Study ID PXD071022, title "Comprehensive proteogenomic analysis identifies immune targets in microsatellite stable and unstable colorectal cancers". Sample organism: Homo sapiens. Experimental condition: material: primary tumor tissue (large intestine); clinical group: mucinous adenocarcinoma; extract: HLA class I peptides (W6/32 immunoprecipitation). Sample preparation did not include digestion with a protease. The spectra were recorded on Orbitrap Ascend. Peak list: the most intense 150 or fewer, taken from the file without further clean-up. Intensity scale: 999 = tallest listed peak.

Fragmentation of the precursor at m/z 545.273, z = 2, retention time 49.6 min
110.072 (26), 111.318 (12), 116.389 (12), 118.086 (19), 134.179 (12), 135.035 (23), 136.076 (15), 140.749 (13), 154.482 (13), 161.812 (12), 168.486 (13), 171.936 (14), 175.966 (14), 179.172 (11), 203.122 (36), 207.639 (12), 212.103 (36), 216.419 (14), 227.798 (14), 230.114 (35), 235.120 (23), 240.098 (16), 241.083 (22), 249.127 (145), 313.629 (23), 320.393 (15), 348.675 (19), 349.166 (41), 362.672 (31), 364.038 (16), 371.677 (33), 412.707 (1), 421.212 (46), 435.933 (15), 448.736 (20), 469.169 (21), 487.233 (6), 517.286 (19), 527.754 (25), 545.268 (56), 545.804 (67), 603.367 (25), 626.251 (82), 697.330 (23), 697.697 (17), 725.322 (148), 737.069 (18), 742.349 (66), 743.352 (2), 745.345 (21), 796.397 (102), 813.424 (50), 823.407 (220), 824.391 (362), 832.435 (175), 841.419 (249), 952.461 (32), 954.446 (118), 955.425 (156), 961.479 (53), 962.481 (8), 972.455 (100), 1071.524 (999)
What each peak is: 118.09 (y1 +V) | 249.13 (y2 +M) | 603.37 (y5 +RVV) | 832.44 (y7 +ND) | 961.48 (y8 +E) | 742.35 (b6) | 371.68 (b6(2+)) | 841.42 (b7 +V) | 421.21 (b7(2+)) | 972.46 (b8 +M) | 240.10 (b2-H2O) | 241.08 (b2-NH3) | 469.17 (b4-H2O) | 626.25 (b5-NH3) | 313.63 (b5-NH3(2+)) | 725.32 (b6-NH3) | 362.67 (b6-H2O(2+)) | 823.41 (b7-H2O) | 824.39 (b7-NH3) | 954.45 (b8-H2O) | 955.43 (b8-NH3) | 230.11 (a2) | 813.42 (a7) | 545.27 (prec(2+)) | 743.35 (b6 iso1) | 962.48 (y8 iso1)
Candidate peptides:
  QENDRVVMV | 0.99
Calculated monoisotopic mass: 1088.5284 Da; Intensity explained: 56%; Bond coverage: 6 of 8; Organism: Homo sapiens; Residues the ladder does not order: N3-D4, R5-V6